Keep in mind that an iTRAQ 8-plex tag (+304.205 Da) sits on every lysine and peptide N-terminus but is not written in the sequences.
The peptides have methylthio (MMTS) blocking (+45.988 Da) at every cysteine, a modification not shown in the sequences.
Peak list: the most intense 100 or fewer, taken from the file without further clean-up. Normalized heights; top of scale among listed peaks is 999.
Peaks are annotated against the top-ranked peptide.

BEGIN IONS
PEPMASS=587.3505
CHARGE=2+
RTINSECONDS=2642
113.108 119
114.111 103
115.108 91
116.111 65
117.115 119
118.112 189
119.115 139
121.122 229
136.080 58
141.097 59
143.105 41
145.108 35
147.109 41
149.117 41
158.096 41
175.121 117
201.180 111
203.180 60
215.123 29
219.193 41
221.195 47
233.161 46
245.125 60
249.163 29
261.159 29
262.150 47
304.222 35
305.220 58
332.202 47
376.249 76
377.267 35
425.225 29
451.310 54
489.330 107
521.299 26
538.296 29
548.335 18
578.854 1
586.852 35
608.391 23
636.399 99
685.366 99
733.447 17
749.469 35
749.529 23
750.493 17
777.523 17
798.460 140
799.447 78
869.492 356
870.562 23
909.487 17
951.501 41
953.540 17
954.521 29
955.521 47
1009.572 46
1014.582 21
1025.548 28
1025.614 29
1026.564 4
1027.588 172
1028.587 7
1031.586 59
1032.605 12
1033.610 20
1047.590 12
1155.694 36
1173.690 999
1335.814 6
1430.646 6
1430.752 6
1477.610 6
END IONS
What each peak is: y1 175.121; y2 262.150; y4 538.296; y5 685.366; y6 798.460; b1 376.249; b2 489.330; b3 636.399; y2-NH3 245.125; prec 1173.690; reporter ion 113.108; reporter ion 114.111; reporter ion 115.108; reporter ion 116.111; reporter ion 117.115; reporter ion 118.112; reporter ion 119.115; reporter ion 121.122
Plausible peptides:
1. ALFLYSR (prob. 95%)
Mods: only the fixed ones | Elemental formula: C49[13C]7H88N13[15N]O13 | Calculated monoisotopic mass: 1172.6860 Da | Error: +0.3 ppm | Share of listed intensity explained: 56% | Protein's organism: Homo sapiens | Observed mass: 1172.686 Da | Residues whose order the peaks leave open: L4-Y5

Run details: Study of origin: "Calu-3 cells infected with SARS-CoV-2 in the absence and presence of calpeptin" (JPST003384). In terms of species, the sample is from Homo sapiens. The sample: strain: Calu-3; material: cells. enzyme=trypsin. The peptides were measured on TripleTOF 5600.